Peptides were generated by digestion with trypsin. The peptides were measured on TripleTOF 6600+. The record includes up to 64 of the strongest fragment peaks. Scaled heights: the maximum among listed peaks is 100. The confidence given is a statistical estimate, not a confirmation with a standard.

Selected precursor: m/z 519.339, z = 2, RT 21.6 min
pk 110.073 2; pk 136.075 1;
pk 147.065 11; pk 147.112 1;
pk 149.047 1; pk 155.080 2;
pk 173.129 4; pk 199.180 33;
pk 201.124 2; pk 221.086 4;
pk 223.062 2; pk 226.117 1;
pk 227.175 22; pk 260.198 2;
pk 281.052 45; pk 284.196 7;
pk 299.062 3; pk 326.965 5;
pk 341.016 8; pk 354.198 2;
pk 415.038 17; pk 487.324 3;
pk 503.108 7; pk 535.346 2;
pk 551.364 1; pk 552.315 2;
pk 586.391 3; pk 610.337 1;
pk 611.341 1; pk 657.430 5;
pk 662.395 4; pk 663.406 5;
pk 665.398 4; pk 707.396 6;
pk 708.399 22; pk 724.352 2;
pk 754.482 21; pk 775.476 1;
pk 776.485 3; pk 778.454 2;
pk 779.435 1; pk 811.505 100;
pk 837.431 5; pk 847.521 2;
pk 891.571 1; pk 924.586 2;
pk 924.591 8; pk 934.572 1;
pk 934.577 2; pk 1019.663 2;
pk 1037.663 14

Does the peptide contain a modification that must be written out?
Negative.

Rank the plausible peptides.
LLGPAVQVLK (confident, 99%)

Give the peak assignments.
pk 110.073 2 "?"; pk 136.075 1 "?";
pk 147.065 11 "?"; pk 147.112 1 "y1+";
pk 149.047 1 "?"; pk 155.080 2 "int(GP)";
pk 173.129 4 "?"; pk 199.180 33 "a2+";
pk 201.124 2 "?"; pk 221.086 4 "?";
pk 223.062 2 "?"; pk 226.117 1 "int(GPA)";
pk 227.175 22 "b2+"; pk 260.198 2 "y2+";
pk 281.052 45 "?"; pk 284.196 7 "b3+";
pk 299.062 3 "?"; pk 326.965 5 "?";
pk 341.016 8 "?"; pk 354.198 2 "?";
pk 415.038 17 "?"; pk 487.324 3 "y4+";
pk 503.108 7 "?"; pk 535.346 2 "?";
pk 551.364 1 "b6+"; pk 552.315 2 "?";
pk 586.391 3 "y5+"; pk 610.337 1 "?";
pk 611.341 1 "?"; pk 657.430 5 "y6+";
pk 662.395 4 "b7-NH3+"; pk 663.406 5 "?";
pk 665.398 4 "?"; pk 707.396 6 "?";
pk 708.399 22 "?"; pk 724.352 2 "?";
pk 754.482 21 "y7+"; pk 775.476 1 "?";
pk 776.485 3 "?"; pk 778.454 2 "?";
pk 779.435 1 "?"; pk 811.505 100 "y8+";
pk 837.431 5 "?"; pk 847.521 2 "?";
pk 891.571 1 "b9+"; pk 924.586 2 "y9+";
pk 924.591 8 "?"; pk 934.572 1 "?";
pk 934.577 2 "?"; pk 1019.663 2 "?";
pk 1037.663 14 "?"

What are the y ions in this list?
y1, y2, y4, y5, y6, y7, y8 and y9.

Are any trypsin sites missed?
No missed cleavages.